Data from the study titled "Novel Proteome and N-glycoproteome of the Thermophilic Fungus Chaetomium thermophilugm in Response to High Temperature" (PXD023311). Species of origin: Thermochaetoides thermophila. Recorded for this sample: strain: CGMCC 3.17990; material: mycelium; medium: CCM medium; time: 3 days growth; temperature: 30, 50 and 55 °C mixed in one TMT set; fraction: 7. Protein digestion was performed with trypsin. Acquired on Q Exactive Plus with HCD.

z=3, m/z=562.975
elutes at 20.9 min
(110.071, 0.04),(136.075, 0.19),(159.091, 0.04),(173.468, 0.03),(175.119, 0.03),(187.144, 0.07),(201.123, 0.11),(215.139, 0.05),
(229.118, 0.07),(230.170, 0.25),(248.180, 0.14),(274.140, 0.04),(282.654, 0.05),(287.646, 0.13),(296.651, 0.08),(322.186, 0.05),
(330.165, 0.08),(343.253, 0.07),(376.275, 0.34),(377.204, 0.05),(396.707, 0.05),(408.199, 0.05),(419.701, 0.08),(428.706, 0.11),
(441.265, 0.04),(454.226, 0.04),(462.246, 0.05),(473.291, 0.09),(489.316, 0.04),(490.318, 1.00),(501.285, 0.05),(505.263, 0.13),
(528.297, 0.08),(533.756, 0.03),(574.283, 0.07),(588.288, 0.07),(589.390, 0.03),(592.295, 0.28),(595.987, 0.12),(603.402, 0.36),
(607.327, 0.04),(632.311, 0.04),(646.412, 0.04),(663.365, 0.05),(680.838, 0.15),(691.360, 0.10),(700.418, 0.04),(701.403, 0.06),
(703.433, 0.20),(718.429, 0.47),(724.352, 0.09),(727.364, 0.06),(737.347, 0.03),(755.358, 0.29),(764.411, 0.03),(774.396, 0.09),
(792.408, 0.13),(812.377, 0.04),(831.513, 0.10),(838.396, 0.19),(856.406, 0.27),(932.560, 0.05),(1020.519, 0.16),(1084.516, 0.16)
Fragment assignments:
- y1 +K[+229.1629], 376.28
- y2 +N, 490.32
- y3 +L, 603.40
- y4 +D, 718.43
- y5 +L, 831.51
- y6 +T, 932.56
- b1 +[+229.1629]-M[+15.9949], 377.20
- b2 +Q, 505.26
- b3 +S, 592.30
- b4 +Y, 755.36
- b5 +T, 856.41
- b7 +LD, 1084.52
- y2-NH3, 473.29
- y4-H2O, 700.42
- y4-NH3, 701.40
- b2-CH4SO, 441.27
- b3-CH4SO, 528.30
- b3-H2O, 574.28
- b4-CH4SO, 691.36
- b4-H2O, 737.35
- b5-CH4SO, 792.41
- b5-H2O, 838.40
- b7-CH4SO, 1020.52
- a4, 727.36
- int TL-CO, 187.14
- int LD-CO, 201.12
- int TL, 215.14
- int LD, 229.12
- int TLD, 330.17
- imm. Y, 136.08
- whole tag, 230.17
Sequence: [+229.1629]-M[+15.9949]QSYTLDLNK[+229.1629]
Confidence: high, 99%
Modified residues: a TMT 6/10/11-plex tag on the N-terminus, oxidation on M1 and a TMT 6/10/11-plex tag on K10; Chemical formula: C68[13C]8H125N15[15N]2O23S; Calculated mass: 1685.9064 Da; Intensity explained: 71%; Cleavages seen: 9 of 9; From protein: Succinate dehydrogenase [ubiquinone] iron-sulfur subunit, mitochondrial (CTHT_0054850, G0SBU7); Order not fixed by the main ion series: none